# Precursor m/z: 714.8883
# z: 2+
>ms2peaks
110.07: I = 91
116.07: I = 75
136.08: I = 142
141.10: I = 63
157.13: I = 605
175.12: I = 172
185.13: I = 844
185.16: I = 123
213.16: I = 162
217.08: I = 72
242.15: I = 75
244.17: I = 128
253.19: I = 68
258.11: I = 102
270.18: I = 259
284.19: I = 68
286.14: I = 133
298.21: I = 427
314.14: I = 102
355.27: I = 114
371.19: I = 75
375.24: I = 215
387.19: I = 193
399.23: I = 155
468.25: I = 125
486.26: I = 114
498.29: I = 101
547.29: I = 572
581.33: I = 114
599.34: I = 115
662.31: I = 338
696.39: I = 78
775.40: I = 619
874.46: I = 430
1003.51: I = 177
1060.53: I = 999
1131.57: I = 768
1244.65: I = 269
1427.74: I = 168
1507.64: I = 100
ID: AILAGEVLDGDTVR
Confidence: secure
Error: +0.0 ppm; Backbone bonds with an ion: 10 of 13; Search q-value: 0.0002; Protein: Chaperone protein ClpB (clpB, A0ABY3Z426); Protein's organism: Streptomyces rimosus; Observed mass: 1427.762 Da
Matched peaks: 157.13 (a2), 175.12 (y1), 185.13 (b2), 185.16 (VL-CO internal), 213.16 (VL internal), 217.08 (DT internal), 242.15 (LAG internal), 258.11 (AGE internal), 286.14 (GEV internal), 298.21 (b3), 371.19 (LAGE internal), 375.24 (y3), 399.23 (GEVL internal), 547.29 (y5), 662.31 (y6), 775.40 (y7), 874.46 (y8), 1003.51 (y9), 1060.53 (y10), 1131.57 (y11), 1244.65 (y12)

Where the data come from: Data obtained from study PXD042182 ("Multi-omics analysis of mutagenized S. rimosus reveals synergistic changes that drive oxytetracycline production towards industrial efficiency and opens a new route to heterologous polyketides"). Biological source: Streptomyces rimosus subsp. rimosus. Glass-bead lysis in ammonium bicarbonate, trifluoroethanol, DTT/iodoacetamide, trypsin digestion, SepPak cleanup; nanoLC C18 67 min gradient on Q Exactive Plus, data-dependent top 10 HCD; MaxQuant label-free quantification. Sample conditions: material: cells. Cleaved with trypsin. Multiply charged fragments may be listed at their singly charged m/z, since the data were charge-deconvoluted.